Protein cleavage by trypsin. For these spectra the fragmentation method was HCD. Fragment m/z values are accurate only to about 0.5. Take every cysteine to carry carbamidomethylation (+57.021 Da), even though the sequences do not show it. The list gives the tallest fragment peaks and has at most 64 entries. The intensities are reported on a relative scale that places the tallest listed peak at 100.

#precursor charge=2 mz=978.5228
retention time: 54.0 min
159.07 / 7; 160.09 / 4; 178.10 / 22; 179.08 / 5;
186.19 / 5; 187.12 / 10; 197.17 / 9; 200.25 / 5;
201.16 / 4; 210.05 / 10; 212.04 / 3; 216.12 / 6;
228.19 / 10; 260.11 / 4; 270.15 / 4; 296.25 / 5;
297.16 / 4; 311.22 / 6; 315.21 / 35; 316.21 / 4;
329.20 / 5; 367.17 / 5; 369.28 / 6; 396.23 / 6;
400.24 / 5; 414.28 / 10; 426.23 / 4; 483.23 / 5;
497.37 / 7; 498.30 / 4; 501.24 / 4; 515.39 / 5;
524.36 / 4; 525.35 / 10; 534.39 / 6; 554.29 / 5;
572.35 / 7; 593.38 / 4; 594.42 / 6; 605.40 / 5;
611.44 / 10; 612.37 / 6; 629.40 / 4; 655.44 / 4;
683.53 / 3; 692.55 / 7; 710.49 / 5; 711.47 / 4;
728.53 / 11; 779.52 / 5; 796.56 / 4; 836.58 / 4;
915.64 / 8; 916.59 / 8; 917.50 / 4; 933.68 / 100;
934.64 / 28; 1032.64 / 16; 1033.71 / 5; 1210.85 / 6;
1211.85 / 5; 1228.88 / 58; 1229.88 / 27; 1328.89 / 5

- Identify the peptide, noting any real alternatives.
  SVQVTNVPVVPGSSATATNK, 0.99

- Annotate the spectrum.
  534.39 (y5), 605.40 (y6), 692.55 (y7), 779.52 (y8), 836.58 (y9), 933.68 (y10), 1032.64 (y11), 1228.88 (y13), 187.12 (b2), 315.21 (b3), 414.28 (b4), 515.39 (b5), 629.40 (b6), 728.53 (b7), 915.64 (y10-H2O), 1210.85 (y13-H2O), 396.23 (b4-H2O), 497.37 (b5-H2O), 611.44 (b6-H2O), 710.49 (b7-H2O), 934.64 (y10 isotope), 1033.71 (y11 isotope), 1229.88 (y13 isotope)